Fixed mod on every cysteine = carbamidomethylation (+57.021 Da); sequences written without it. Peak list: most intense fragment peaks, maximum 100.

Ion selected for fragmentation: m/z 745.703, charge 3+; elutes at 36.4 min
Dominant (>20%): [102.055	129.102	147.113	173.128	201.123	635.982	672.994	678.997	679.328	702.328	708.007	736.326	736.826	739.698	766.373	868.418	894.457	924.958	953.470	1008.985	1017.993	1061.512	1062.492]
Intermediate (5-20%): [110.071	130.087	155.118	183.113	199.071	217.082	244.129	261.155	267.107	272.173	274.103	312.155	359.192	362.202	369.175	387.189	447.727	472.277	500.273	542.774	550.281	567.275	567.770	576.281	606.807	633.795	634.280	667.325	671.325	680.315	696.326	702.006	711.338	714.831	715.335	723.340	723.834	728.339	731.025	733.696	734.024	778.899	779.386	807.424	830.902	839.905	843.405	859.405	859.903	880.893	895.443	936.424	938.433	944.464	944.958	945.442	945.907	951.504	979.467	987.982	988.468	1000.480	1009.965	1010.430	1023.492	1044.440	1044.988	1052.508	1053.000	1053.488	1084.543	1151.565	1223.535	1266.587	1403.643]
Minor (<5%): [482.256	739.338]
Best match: LSEGLGFKHDQESKESTTNK
Confidence: confident
Explained intensity: 81%
Cleavages seen: 18 of 19
Measured neutral mass: 2234.087 Da
Peak annotations: 102.055 (E immonium) | 110.071 (H immonium) | 129.102 (y1-H2O) | 130.087 (y1-NH3) | 147.113 (y1) | 173.128 (a2) | 183.113 (b2-H2O) | 199.071 (internal SE-H2O) | 201.123 (b2) | 217.082 (internal SE) | 244.129 (y2-NH3) | 261.155 (y2) | 274.103 (internal SEG) | 312.155 (b3-H2O) | 359.192 (a4) | 362.202 (y3) | 369.175 (b4-H2O) | 387.189 (b4) | 447.727 (y8 2+) | 472.277 (a5) | 482.256 (b5-H2O) | 500.273 (b5) | 542.774 (b10 2+) | 550.281 (y5) | 567.275 (y10-H2O 2+) | 567.770 (y10-NH3 2+) | 576.281 (y10 2+) | 606.807 (b11 2+) | 633.795 (y11 2+) | 635.982 (y17 3+) | 671.325 (b12 2+) | 678.997 (y18 3+) | 679.328 (y6) | 702.328 (y12 2+) | 708.007 (y19 3+) | 714.831 (b13 2+) | 715.335 (b13 2+ M+1) | 739.698 (prec-H2O 3+) | 766.373 (y13 2+) | 778.899 (b14 2+) | 807.424 (y7) | 830.902 (y14-H2O 2+) | 839.905 (y14 2+) | 843.405 (b15 2+) | 859.405 (y15-H2O 2+) | 859.903 (y15-NH3 2+) | 868.418 (y15 2+) | 894.457 (y8) | 924.958 (y16 2+) | 944.464 (y17-H2O 2+) | 944.958 (y17-NH3 2+) | 951.504 (b9-H2O) | 953.470 (y17 2+) | 979.467 (b18-NH3 2+) | 987.982 (b18 2+) | 1008.985 (y18-H2O 2+) | 1017.993 (y18 2+) | 1023.492 (y9) | 1044.988 (b19 2+) | 1052.508 (y19-H2O 2+) | 1053.000 (y19-NH3 2+) | 1061.512 (y19 2+) | 1084.543 (b10) | 1151.565 (y10) | 1266.587 (y11) | 1403.643 (y12)

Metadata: Experimental condition: material: tempeh; extract: SDS lysate, S-Trap tryptic peptides. Enzymatic digestion was performed using trypsin. The spectra come from Orbitrap Exploris 480, and fragmentation was by HCD.